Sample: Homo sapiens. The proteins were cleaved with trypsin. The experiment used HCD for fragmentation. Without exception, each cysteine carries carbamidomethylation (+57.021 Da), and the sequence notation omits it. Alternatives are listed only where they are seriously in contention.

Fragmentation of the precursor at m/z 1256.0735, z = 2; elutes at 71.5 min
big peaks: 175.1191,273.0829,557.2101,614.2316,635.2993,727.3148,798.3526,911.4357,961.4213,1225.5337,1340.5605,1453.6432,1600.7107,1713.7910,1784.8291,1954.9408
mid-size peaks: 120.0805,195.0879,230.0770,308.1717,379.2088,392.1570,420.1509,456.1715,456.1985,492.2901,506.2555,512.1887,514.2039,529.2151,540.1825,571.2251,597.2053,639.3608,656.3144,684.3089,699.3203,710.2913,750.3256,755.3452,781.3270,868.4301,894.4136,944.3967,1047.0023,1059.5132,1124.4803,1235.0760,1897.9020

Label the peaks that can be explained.
imm(F) at 120.0805, y1 at 175.1191, internal HG at 195.0879, internal ND at 230.0770, b2 at 273.0829, internal HGL at 308.1717, internal HGLA at 379.2088, a3 at 392.1570, b3 at 420.1509, internal PNDE at 456.1715, internal NFHG at 456.1985, y4 at 506.2555, a4 at 529.2151, b4-NH3 at 540.1825, b4 at 557.2101, b5-NH3 at 597.2053, b5 at 614.2316, y5 at 635.2993, a6 at 699.3203, b6-NH3 at 710.2913, b6 at 727.3148, y6 at 750.3256, b7-NH3 at 781.3270, b7 at 798.3526, b8-NH3 at 894.4136, b8 at 911.4357, y8-NH3 at 944.3967, y8 at 961.4213, y9 at 1124.4803, y10 at 1225.5337, y11 at 1340.5605, y12 at 1453.6432, y13 at 1600.7107, y14 at 1713.7910, y15 at 1784.8291, y16 at 1897.9020, y17 at 1954.9408

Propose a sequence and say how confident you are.
(carb)-DNFHGLAIFLDTYPNDETTER (prob. 99%)

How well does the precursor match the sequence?
That is an error of -1.0 ppm, since the calculated m/z is 1256.0748.

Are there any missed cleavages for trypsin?
None present.

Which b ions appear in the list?
b2, b3, b4, b5, b6, b7 and b8.